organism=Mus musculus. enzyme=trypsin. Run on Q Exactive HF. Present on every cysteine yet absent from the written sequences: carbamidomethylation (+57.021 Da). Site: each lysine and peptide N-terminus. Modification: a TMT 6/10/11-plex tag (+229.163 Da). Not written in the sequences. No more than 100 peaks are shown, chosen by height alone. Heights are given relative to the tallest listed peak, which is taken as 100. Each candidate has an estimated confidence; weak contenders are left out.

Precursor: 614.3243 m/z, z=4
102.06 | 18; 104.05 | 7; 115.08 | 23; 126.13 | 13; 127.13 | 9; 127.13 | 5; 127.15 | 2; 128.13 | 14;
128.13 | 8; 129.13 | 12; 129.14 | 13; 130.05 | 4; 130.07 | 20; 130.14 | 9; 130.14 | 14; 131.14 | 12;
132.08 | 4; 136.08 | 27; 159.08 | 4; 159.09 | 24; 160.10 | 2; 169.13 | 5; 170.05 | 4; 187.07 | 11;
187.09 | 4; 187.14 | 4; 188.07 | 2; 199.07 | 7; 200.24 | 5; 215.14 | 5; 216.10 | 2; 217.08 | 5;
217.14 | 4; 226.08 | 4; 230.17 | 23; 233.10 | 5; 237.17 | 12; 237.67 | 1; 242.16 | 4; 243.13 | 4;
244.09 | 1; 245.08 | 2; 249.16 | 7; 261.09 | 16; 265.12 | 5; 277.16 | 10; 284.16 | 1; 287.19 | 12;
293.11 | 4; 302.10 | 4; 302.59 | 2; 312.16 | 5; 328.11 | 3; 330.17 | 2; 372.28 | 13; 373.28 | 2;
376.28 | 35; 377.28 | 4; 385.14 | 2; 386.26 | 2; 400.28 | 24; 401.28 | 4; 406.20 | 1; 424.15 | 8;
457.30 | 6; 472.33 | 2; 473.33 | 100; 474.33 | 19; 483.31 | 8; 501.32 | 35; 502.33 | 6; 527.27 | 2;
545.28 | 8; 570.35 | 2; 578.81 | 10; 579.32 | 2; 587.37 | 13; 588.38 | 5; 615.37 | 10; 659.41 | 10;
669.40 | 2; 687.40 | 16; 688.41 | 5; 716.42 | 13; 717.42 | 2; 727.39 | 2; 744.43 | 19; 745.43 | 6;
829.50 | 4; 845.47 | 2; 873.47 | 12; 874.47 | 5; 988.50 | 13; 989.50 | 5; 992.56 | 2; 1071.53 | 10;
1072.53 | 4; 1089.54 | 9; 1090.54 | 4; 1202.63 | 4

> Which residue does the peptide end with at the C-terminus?
That is lysine (K).

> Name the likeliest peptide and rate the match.
GITWGEDTLMEYLENPK
Assignment confidence: near certain, 99%

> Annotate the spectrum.
y1 = 376.28; y2 = 473.33; y2²⁺ = 237.17; y3 = 587.37; y4 = 716.42; y5 = 829.50; y6 = 992.56; b1 = 287.19; b2 = 400.28; b3 = 501.32; b4 = 687.40; b5 = 744.43; b6 = 873.47; b7 = 988.50; b8 = 1089.54; b9 = 1202.63; y3-NH3 = 570.35; b3-H2O = 483.31; b4-H2O = 669.40; b8-H2O = 1071.53; a2 = 372.28; a4 = 659.41; a6 = 845.47; internal GE-CO = 159.08; internal GE = 187.07; internal IT-CO = 187.14; internal DT-H2O = 199.07; internal IT = 215.14; internal EN-CO = 216.10; internal DT = 217.08; internal EN-H2O = 226.08; internal ME-CO = 233.10; internal LE = 243.13; internal EN = 244.09; internal ED = 245.08; internal ME = 261.09; internal EY-CO = 265.12; internal EY = 293.11; internal GED = 302.10; internal DTL-H2O = 312.16; internal DTL = 330.17; internal EYL = 406.20; internal MEY = 424.15; immonium E = 102.06; immonium M = 104.05; immonium Y = 136.08; immonium W = 159.09; whole tag = 230.17; tag reporter = 126.13; tag reporter = 127.13; tag reporter = 127.13; tag reporter = 128.13; tag reporter = 128.13; tag reporter = 129.13; tag reporter = 129.14; tag reporter = 130.14; tag reporter = 130.14; tag reporter = 131.14; immonium W+i = 160.10; internal GE+i = 188.07; y2²⁺+i = 237.67; a2+i = 373.28; y1+i = 377.28; b2+i = 401.28; y2+i = 474.33; b3+i = 502.33; y3+i = 588.38; b4+i = 688.41; y4+i = 717.42; b5+i = 745.43; b6+i = 874.47; b7+i = 989.50; b8-H2O+i = 1072.53; b8+i = 1090.54

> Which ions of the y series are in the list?
y1, y2, y3, y4, y5 and y6.

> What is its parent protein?
Cytochrome c, somatic (Cycs, P62897), residues 57 to 73.